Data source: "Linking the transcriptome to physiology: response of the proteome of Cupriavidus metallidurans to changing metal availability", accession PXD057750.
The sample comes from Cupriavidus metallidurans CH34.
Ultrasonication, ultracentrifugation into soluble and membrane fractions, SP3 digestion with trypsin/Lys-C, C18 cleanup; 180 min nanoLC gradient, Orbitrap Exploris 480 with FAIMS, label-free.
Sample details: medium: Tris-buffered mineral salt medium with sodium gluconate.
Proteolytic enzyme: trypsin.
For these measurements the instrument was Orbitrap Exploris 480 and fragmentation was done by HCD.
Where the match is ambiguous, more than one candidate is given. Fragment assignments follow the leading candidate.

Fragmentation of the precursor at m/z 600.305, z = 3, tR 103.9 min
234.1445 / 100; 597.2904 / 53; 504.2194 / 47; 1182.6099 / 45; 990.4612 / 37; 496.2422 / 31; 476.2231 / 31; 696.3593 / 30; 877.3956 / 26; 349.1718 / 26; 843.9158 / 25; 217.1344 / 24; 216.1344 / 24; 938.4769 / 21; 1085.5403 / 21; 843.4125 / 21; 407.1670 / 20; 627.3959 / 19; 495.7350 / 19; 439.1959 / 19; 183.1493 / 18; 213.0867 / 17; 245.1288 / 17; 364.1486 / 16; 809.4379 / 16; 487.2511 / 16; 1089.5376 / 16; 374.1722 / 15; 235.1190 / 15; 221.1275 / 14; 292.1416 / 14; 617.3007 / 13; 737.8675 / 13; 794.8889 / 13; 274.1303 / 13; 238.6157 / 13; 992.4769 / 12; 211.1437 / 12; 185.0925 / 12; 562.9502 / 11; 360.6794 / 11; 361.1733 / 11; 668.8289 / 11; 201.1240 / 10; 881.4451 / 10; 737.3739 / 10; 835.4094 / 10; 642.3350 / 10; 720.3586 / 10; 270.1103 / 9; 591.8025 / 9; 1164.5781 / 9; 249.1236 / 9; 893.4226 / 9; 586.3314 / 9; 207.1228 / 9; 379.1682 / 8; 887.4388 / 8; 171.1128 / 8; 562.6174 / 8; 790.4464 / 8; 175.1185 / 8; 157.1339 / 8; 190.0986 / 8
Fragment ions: 183.1493: a2 | 185.0925: internal-PD-CO | 201.1240: internal-VT | 207.1228: internal-PH-CO | 211.1437: b2 | 213.0867: internal-PD | 216.1344: y2-H2O | 217.1344: internal-PF-CO | 221.1275: internal-TF-CO | 234.1445: y2 | 235.1190: internal-PH | 245.1288: internal-PF | 249.1236: internal-TF | 270.1103: internal-PDG | 292.1416: internal-GPH | 349.1718: y3 | 364.1486: internal-TFD | 374.1722: internal-PFE | 407.1670: internal-DGPH | 487.2511: internal-PFEL | 495.7350: b9++ | 496.2422: y4 | 504.2194: internal-PDGPH | 591.8025: y10++ | 597.2904: y5 | 617.3007: b6 | 696.3593: y6 | 737.3739: y13++ | 794.8889: y14++ | 809.4379: y7 | 843.4125: y15++ | 843.9158: y15++ 13C | 938.4769: y8 | 990.4612: b9 | 1085.5403: y9 | 1164.5781: y10-H2O | 1182.6099: y10
Rank 1: LPDGPHPFELVTFDSK - very strong
Backbone bonds with an ion: 12 of 15
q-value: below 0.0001
Protein: ABC-type transporter, periplasmic component: HAAT family (Rmet_0920, Q1LPX0)
Location: 62-77
Species: Cupriavidus metallidurans
Order taken from the database: G4-H6, S15-K16